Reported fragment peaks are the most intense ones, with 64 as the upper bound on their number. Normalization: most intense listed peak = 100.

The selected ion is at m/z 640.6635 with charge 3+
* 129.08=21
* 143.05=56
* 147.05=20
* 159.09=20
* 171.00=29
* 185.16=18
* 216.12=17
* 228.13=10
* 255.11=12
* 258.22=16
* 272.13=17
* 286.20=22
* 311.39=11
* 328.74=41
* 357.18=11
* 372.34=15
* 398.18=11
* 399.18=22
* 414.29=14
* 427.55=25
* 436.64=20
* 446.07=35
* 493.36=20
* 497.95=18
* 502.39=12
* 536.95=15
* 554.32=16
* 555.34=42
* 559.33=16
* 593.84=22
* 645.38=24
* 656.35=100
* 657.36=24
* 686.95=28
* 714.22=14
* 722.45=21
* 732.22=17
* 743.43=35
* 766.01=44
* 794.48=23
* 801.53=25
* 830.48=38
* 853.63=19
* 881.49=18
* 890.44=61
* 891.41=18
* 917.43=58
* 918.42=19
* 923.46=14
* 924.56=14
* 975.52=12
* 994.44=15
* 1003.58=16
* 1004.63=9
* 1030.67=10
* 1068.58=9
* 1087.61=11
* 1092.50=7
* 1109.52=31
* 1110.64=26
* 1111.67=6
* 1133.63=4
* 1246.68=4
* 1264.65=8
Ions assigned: 272.13 [y2] | 559.33 [y5] | 656.35 [y6] | 328.74 [y6^2+] | 743.43 [y7] | 372.34 [y7^2+] | 830.48 [y8] | 917.43 [y9] | 1030.67 [y10] | 1087.61 [y11] | 645.38 [b7] | 732.22 [b8] | 890.44 [b10] | 1003.58 [b11] | 502.39 [b11^2+] | 1264.65 [b14] | 255.11 [y2-17] | 493.36 [b11-18^2+] | 536.95 [b12-18^2+] | 1246.68 [b14-18] | 216.12 [a2 or b4^2+] | 446.07 [b10^2+ or y4] | 657.36 [y6 isotope] | 891.41 [b10 isotope] | 918.42 [y9 isotope] | 1004.63 [b11 isotope]
Top hit: SRSVSGASTGLSSSPLSSPR
Assignment confidence: firm
Mods: none; Elemental formula: C77H134N26O31; Monoisotopic mass: 1918.9708 Da; Mass error: -1.1 ppm; Bond coverage: 10 of 19; Protein: Serine/threonine-protein kinase BRSK1 (Brsk1, Q5RJI5); Species: Mus musculus; Precursor neutral mass: 1918.969 Da; Order not shown by the fragments: S1-A7, L16-S18, P19-R20

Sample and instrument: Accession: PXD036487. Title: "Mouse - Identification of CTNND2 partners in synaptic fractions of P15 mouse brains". Sample from Mus musculus. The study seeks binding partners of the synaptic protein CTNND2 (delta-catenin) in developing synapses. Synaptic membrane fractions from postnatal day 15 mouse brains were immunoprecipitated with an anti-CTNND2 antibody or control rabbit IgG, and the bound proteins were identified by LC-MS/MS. Conditions of this sample: strain: Swiss; material: brain synaptic membrane fraction; time: postnatal day 15. Digestion was done with trypsin. Run on Orbitrap Fusion, fragmented with HCD. Expect fragment mass errors of up to 0.5 m/z.